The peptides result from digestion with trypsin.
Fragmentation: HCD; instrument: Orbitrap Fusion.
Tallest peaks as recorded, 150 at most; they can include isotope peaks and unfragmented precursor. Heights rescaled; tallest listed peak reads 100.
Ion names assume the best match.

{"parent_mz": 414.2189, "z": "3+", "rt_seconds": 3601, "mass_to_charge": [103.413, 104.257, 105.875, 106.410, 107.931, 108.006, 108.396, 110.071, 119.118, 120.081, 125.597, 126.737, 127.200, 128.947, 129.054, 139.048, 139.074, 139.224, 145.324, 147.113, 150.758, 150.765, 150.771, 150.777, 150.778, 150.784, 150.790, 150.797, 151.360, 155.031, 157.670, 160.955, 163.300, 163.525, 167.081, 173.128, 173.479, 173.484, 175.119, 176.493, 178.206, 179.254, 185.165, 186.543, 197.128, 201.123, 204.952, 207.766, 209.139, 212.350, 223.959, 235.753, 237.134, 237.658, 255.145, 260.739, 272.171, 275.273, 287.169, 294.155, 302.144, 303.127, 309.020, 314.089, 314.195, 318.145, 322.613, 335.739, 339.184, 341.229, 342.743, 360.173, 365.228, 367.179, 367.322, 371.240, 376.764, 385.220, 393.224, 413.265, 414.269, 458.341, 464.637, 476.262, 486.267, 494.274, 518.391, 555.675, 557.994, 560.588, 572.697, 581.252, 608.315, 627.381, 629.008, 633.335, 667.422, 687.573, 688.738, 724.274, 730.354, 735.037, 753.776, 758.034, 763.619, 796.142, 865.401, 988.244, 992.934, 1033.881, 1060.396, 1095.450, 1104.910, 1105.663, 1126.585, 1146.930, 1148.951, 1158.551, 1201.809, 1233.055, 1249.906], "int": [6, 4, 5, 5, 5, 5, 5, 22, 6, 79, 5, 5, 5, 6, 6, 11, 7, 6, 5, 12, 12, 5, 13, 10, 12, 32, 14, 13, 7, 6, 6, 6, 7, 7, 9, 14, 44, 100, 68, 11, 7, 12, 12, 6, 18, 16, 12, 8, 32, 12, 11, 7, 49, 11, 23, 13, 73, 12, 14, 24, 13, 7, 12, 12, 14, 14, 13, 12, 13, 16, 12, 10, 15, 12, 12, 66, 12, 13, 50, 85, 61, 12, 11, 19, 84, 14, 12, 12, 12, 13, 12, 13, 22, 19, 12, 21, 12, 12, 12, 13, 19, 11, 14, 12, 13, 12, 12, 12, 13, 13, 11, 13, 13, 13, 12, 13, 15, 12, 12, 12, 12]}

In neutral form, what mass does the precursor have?
The expression (m/z − 1.00728) × 3 evaluates to 1239.635 Da.

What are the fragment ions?
175.119 y1 +R, 272.171 y2 +P, 371.240 y3 +V, 486.267 y4 +D, 633.335 y5 +F, 237.134 b2 +HV, 294.155 b3 +G, 393.224 b4 +V, 494.274 b5 +T, 608.315 b6 +N, 255.145 y2-NH3, 730.354 y6-NH3, 476.262 b5-H2O, 209.139 a2, 365.228 a4, 110.071 Imm-H, 120.081 Imm-F

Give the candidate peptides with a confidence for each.
HVGVTNFDVPR - 99%